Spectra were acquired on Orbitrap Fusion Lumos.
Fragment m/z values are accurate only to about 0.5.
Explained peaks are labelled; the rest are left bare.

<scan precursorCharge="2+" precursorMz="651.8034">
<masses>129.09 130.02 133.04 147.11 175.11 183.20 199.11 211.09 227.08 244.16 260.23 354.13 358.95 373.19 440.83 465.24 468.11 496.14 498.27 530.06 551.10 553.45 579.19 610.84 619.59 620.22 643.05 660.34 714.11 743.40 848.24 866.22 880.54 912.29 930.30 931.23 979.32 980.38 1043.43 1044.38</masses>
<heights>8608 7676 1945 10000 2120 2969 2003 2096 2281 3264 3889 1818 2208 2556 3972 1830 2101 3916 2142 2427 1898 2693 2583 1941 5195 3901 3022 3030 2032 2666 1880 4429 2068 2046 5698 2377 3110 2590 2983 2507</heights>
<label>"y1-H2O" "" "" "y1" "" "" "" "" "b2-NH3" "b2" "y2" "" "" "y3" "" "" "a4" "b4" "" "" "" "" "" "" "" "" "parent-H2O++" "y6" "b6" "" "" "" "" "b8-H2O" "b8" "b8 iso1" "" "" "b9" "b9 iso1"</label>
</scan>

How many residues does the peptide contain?
11 residues in total.

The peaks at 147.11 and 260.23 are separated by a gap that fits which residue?
Gap of 113.12 observed, consistent with residue mass 113.08 for leucine or isoleucine (L/I).

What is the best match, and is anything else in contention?
DQDHM[+15.9949]ASELLK
Est. probability: 0.99

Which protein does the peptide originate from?
Microtubule-associated protein 6 (Map6, Q63560), residues 712 to 722.